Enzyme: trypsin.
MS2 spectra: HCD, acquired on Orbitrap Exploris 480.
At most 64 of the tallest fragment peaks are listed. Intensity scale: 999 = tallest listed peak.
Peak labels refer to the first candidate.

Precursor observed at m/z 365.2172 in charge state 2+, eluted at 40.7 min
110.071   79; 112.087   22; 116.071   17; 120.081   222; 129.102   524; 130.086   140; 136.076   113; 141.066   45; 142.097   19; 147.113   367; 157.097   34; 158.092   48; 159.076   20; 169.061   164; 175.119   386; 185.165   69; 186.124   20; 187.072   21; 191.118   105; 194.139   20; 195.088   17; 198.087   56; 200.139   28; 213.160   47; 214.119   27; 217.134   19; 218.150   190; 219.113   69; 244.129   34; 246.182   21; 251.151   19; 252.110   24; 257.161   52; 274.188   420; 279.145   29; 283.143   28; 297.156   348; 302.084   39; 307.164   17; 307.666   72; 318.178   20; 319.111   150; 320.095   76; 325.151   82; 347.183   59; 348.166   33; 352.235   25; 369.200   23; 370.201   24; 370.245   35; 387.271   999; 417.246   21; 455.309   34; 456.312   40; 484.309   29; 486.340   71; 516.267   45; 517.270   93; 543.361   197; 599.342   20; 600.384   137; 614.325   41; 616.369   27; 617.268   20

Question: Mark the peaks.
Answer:
175.119,y1 +R
274.188,y2 +V
387.271,y3 +L
486.340,y4 +V
543.361,y5 +G
600.384,y6 +G
187.072,b2 +EG
158.092,y1-NH3
257.161,y2-NH3
370.245,y3-NH3
169.061,b2-H2O
325.151,b4-H2O
159.076,a2
129.102,int(GV-CO)
157.097,int(GV)
185.165,int(VL-CO)
213.160,int(VL)
214.119,int(GGV)
112.087,imm R-NH3

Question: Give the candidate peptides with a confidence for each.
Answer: EGGVLVR, 99%

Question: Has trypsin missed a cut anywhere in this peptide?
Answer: It has none.

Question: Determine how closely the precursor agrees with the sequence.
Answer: The expected m/z is 365.2163, making the error +2.4 ppm.

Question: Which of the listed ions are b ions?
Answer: b2.

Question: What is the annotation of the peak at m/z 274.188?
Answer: m/z 274.188 is assigned as y2, that is, the last 2 residues (VR), charge 1+.